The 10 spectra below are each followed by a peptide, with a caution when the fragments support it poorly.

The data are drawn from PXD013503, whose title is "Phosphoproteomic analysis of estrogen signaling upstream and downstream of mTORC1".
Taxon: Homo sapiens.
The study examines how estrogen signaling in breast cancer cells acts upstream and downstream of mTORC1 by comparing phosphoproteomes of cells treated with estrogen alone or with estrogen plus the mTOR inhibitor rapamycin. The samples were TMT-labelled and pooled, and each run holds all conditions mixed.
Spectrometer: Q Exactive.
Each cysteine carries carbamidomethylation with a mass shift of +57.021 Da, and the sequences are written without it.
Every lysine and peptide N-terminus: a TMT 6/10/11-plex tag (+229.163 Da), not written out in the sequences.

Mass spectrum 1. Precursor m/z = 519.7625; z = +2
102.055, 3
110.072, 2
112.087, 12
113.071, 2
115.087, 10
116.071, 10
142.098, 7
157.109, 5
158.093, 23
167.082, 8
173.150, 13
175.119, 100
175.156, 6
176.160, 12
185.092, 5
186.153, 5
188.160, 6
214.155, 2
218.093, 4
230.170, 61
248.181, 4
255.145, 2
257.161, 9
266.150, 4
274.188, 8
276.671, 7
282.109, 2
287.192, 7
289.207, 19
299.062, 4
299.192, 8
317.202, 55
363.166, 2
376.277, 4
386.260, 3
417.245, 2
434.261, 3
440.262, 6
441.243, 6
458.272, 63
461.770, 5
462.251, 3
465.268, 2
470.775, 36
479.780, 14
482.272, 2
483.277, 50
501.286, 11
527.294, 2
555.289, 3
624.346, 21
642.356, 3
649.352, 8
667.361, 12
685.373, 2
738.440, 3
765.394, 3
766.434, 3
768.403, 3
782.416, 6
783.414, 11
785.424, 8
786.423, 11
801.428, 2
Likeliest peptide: SPS(+79.97)PSVR, probability 98%
Calculated mass: 1037.5110 Da
Mass error: -0.5 ppm
Cleavages seen: 4 of 6
Marked peaks: 112.087 (imm. R-NH3); 157.109 (y1-H2O); 158.093 (y1-NH3); 167.082 (int. PS-H2O); 175.119 (y1); 185.092 (int. PS); 230.170 (tag ion); 257.161 (y2-NH3); 274.188 (y2); 289.207 (a1); 317.202 (b1); 386.260 (a2); 440.262 (y4-H2O); 441.243 (y4-NH3); 458.272 (y4); 470.775 (precursor-H3PO4(2+)); 483.277 (b3-H3PO4); 527.294 (y5-H3PO4); 624.346 (y6-H3PO4); 667.361 (b5-H3PO4); 766.434 (b6-H3PO4)

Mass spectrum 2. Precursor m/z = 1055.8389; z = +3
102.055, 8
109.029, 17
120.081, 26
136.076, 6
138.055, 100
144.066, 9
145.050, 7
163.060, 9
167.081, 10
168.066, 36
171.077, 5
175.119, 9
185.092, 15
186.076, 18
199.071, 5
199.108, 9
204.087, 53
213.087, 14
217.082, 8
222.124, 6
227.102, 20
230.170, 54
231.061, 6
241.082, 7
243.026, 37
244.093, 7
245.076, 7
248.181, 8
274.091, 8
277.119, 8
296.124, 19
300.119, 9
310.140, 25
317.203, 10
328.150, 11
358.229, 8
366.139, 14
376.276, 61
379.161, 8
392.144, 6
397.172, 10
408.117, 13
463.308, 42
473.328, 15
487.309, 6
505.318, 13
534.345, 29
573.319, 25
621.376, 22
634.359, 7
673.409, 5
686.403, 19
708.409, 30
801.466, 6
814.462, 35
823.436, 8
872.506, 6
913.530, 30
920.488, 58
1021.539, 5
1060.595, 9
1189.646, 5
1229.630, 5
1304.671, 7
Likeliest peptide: not identified

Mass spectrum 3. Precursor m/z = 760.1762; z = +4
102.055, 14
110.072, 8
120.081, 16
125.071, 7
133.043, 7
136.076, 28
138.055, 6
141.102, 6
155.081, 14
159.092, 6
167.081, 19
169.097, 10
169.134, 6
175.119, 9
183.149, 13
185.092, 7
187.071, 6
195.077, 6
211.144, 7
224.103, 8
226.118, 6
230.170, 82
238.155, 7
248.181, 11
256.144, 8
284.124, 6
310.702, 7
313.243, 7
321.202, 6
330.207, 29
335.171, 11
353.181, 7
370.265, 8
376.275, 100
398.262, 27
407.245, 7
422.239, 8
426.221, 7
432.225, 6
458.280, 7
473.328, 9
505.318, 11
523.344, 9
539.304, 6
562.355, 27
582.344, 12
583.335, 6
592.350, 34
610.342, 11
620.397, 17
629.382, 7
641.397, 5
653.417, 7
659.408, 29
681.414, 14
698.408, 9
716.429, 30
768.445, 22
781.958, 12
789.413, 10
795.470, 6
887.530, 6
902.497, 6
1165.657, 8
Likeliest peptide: no confident match

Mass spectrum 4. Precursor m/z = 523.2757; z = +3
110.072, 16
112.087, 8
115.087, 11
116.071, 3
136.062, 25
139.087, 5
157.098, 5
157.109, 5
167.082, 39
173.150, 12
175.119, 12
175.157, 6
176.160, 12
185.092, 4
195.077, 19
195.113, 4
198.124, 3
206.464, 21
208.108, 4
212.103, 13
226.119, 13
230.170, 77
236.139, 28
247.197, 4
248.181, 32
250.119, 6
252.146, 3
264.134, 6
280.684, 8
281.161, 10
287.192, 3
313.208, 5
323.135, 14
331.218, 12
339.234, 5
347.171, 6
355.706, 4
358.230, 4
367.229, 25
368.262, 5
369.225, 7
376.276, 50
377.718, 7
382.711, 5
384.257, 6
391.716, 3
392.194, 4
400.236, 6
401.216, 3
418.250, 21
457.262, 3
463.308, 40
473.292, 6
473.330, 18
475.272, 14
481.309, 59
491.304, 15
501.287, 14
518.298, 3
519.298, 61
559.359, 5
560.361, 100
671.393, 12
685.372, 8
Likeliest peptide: TSTPS(+79.97)PQPSK, probability 95%
Calculated mass: 1566.8060 Da
Mass error: -0.5 ppm
Cleavages seen: 6 of 9
Taxon: Homo sapiens
Marked peaks: 230.170 (tag ion); 280.684 (y3(2+)); 331.218 (b1); 376.276 (y1); 400.236 (b2-H2O); 418.250 (b2); 463.308 (y2); 491.304 (a3); 501.287 (b3-H2O); 519.298 (b3); 560.361 (y3); 671.393 (y4-NH3); 685.372 (b5-H3PO4)

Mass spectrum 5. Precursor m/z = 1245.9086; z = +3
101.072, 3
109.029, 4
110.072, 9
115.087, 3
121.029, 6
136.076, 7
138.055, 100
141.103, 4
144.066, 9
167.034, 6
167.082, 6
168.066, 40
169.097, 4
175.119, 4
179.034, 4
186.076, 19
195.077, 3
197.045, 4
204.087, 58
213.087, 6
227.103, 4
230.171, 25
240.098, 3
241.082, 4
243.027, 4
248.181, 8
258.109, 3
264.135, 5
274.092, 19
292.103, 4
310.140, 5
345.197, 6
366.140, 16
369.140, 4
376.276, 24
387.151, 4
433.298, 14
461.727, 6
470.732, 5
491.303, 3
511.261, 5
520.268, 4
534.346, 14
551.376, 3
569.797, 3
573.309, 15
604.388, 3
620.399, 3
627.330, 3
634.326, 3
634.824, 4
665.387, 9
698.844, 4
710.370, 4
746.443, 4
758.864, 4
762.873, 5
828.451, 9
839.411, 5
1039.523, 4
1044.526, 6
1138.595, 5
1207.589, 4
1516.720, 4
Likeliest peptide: DIDHETVVEEQIIGEN(+0.98)S(+79.97)PPDYSEYMTGK via the M+1 peak, probability 75%; else DIDHETVVEEQIIGENS(+79.97)PPDYSEYMTGK via the M+2 peak, probability 15%
Taxon: Homo sapiens
Marked peaks, taking the likeliest candidate: 101.072 (imm. Q); 110.072 (imm. H); 136.076 (imm. Y); 230.171 (tag ion); 310.140 (int. PPD); 345.197 (b1); 369.140 (int. EEQ-H2O); 376.276 (y1); 387.151 (int. EEQ); 433.298 (y2); 461.727 (b6-H2O(2+)); 470.732 (b6(2+)); 511.261 (b7-H2O(2+)); 520.268 (b7(2+)); 534.346 (y3); 569.797 (b8(2+)); 573.309 (b3); 634.326 (b9(2+)); 634.824 (b9(2+) isotope); 665.387 (y4); 698.844 (b10(2+)); 710.370 (b4); 758.864 (y11(2+)); 762.873 (b11(2+)); 828.451 (y5); 839.411 (b5); 1039.523 (b7); 1044.526 (y7); 1138.595 (b8); 1207.589 (y8); 1516.720 (y11)

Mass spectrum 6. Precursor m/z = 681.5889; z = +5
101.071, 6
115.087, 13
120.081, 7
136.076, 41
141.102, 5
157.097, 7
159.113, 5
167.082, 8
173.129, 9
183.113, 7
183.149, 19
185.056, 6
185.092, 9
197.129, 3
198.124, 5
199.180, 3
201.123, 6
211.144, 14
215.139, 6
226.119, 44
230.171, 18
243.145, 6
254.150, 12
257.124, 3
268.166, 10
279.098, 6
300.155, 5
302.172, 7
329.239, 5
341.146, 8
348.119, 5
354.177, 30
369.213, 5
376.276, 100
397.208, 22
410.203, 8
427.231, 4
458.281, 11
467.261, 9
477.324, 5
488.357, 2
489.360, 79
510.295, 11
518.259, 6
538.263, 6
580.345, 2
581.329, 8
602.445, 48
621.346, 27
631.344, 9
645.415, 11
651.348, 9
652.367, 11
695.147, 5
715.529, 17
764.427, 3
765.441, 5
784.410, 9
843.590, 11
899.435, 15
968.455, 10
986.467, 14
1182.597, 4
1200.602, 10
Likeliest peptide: none found

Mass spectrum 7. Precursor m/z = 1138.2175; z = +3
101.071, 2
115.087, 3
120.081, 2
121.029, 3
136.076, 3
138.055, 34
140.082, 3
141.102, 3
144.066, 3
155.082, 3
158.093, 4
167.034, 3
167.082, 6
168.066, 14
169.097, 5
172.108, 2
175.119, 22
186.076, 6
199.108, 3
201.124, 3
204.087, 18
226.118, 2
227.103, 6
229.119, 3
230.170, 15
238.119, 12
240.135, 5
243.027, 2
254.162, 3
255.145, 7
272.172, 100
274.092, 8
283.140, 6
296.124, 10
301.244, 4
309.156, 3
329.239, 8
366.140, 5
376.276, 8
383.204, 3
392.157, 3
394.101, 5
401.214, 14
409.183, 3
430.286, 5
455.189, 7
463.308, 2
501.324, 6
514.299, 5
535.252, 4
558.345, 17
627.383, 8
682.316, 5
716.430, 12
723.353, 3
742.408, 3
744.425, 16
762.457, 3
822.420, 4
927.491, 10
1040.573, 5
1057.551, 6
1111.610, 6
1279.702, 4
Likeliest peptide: no peptide assigned

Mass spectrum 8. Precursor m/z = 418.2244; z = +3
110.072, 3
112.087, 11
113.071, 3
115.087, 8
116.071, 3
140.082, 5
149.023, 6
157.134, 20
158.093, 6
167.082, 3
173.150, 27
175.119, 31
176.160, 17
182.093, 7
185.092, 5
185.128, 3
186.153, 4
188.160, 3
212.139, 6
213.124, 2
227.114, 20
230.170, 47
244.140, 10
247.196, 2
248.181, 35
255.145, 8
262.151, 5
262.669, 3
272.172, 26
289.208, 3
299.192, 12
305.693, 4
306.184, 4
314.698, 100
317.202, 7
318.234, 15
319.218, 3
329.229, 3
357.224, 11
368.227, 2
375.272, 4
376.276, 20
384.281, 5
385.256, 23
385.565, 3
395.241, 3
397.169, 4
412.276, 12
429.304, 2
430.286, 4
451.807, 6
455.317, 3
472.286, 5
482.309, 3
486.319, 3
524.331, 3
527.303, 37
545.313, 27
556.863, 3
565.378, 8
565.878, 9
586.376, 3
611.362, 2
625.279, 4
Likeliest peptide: S(+79.97)LDSRLPR, probability 98%
Calculated mass: 1251.6539 Da
Mass error: -2.0 ppm
Cleavages seen: 5 of 7
Taxon: Homo sapiens
Marked peaks: 112.087 (imm. R-NH3); 158.093 (y1-NH3); 175.119 (y1); 230.170 (tag ion); 255.145 (y2-NH3); 262.669 (y4-NH3(2+)); 272.172 (y2); 305.693 (y5-H2O(2+)); 306.184 (y5-NH3(2+)); 314.698 (y5(2+)); 357.224 (int. SRL); 368.227 (y3-NH3); 385.256 (y3); 385.565 (precursor-H3PO4(3+)); 397.169 (b1); 412.276 (b2-H3PO4); 524.331 (y4-NH3); 527.303 (b3-H3PO4); 611.362 (y5-NH3); 625.279 (b3)

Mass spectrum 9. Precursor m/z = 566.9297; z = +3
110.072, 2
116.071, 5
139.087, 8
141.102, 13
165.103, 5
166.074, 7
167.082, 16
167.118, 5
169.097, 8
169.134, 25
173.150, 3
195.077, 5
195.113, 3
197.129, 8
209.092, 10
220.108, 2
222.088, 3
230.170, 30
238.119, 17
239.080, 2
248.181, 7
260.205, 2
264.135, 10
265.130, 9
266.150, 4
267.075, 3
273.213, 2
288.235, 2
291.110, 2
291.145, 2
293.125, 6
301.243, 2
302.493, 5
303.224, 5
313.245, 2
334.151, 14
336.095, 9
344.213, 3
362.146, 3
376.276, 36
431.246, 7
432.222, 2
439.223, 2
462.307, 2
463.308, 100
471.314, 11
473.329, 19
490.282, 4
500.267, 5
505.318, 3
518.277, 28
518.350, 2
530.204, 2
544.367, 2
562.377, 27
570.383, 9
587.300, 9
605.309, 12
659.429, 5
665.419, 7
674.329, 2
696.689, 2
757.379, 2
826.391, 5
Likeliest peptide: NSSSS(+79.97)TS(+79.97)PVSK, probability 50%; else NSSSST(+79.97)S(+79.97)PVSK, probability 35%; else NSSSS(+79.97)T(+79.97)SPVSK, probability 5%
Taxon: Homo sapiens
Marked peaks, taking the likeliest candidate: 169.134 (int. PV-CO); 197.129 (int. PV); 230.170 (tag ion); 344.213 (b1); 376.276 (y1); 431.246 (b2); 463.308 (y2); 490.282 (a3); 500.267 (b3-H2O); 518.277 (b3); 544.367 (y3-H2O); 562.377 (y3); 587.300 (b4-H2O); 605.309 (b4); 659.429 (y4); 674.329 (b5-H3PO4)

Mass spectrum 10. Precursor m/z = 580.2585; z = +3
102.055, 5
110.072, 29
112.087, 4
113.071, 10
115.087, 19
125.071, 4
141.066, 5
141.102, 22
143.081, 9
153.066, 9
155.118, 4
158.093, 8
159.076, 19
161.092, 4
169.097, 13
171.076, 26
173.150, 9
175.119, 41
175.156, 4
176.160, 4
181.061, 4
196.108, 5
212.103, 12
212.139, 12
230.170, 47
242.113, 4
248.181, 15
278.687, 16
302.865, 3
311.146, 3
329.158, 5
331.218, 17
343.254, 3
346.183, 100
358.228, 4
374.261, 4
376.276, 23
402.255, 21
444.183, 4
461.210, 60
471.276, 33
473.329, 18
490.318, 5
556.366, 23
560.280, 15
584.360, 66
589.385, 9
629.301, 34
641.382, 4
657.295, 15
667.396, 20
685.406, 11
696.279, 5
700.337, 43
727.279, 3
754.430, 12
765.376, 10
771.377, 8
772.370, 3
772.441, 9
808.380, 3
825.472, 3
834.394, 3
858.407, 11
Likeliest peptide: TAS(+79.97)LTSAAS(+79.97)VDGNR, probability 98%
Calculated mass: 1737.7539 Da
Mass error: -0.1 ppm
Cleavages seen: 7 of 13
Taxon: Homo sapiens
Marked peaks: 112.087 (imm. R-NH3); 115.087 (int. AA-CO); 141.066 (int. SA-H2O); 143.081 (int. AA); 158.093 (y1-NH3); 159.076 (int. SA); 175.119 (y1); 230.170 (tag ion); 329.158 (y3-NH3); 331.218 (b1); 346.183 (y3); 374.261 (a2); 402.255 (b2); 444.183 (y4-NH3); 461.210 (y4); 471.276 (b3-H3PO4); 560.280 (y5); 584.360 (b4-H3PO4); 629.301 (y6-H3PO4); 685.406 (b5-H3PO4); 700.337 (y7-H3PO4); 727.279 (y6); 765.376 (b5-H2O); 771.377 (y8-H3PO4); 772.370 (y8-H3PO4 isotope); 772.441 (b6-H3PO4); 858.407 (y9-H3PO4)